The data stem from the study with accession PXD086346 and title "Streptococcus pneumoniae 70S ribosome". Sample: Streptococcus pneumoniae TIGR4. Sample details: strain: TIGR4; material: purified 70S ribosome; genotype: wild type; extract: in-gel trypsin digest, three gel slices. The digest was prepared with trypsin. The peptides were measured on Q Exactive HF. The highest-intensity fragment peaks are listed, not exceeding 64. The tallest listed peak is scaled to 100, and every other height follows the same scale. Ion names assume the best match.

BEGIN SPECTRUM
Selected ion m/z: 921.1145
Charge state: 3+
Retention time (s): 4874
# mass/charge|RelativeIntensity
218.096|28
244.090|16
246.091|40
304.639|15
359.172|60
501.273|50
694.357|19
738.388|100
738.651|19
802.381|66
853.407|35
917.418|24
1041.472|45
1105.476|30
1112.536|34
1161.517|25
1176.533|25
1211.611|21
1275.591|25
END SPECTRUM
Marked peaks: 738.388 -> y7-CH4SO; 802.381 -> y7; 359.172 -> b3; 501.273 -> y4; 246.091 -> b2; 853.407 -> y8-CH4SO; 1105.476 -> y10; 218.096 -> a2; 1176.533 -> y11; 1161.517 -> b12; 1275.591 -> y12; 917.418 -> y8; 244.090 -> int DGA
Peptide call: NMITGAAQMDGAILVVASTDGPM(+15.99)PQTR
Confidence: 0.90
Close rivals: none in contention
Modifications: oxidation on M23
Theoretical neutral mass: 2760.3245 Da
Mass error: -1.0 ppm
Explained intensity: 77%
Cleavages seen: 9 of 26
Protein's organism: Streptococcus pneumoniae
Precursor neutral mass: 2760.322 Da
Order not shown by the fragments: N1-M2, T4-A12, I13-V15, S18-T19, G21-M23, P24-R27